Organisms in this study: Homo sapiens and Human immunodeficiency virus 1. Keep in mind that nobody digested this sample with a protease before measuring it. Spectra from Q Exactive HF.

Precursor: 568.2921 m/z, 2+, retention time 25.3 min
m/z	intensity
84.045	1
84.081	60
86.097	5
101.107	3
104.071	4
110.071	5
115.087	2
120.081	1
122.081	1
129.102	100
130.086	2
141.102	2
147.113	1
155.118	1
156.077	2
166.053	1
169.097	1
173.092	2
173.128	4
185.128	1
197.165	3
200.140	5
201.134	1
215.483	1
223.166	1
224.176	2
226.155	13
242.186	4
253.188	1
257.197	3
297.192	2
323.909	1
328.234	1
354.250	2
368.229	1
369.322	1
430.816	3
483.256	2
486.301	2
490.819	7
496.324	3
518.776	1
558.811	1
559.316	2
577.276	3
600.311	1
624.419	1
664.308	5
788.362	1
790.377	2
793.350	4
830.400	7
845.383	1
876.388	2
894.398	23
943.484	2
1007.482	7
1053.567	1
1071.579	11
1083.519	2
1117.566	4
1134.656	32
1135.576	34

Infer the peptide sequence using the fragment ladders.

Precursor m/z = 568.2921, charge = 2+, neutral mass = 1134.570 Da.

For the y series, read from the C-terminus and start from water plus a proton (19.018):
y1 166.053: +147.035 = M(+15.99)
y? 577.276: +411.223 = residues not identified by this step
y? 664.308: +87.032 = S
y? 793.350: +129.042 = E
y? 894.398: +101.048 = T
y? 1007.482: +113.084 = L/I
MH+ - last y ion: 128.09 = K

From these steps alone: KLTES{411.223}M[+15.9949]. L stands for leucine or isoleucine, which have the same mass.

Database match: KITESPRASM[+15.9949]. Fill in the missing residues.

Gap 411.223 -> PRAS (411.223)
Peptide mass: 1134.570 Da (calculated).

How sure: near certain
Annotation: 84.081 = Imm-K-17 | 1135.576 = precursor | 894.398 = y8 | 1007.482 = y9 | 830.400 = y8-64 | 86.097 = Imm-L/I | 664.308 = y6 | 242.186 = b2 | 793.350 = y7 | 577.276 = y5 | 101.107 = a1 | 943.484 = y9-64 | 876.388 = y8-18 | 224.176 = b2-18 | 84.045 = Imm-E-18 | 600.311 = y6-64 | 166.053 = y1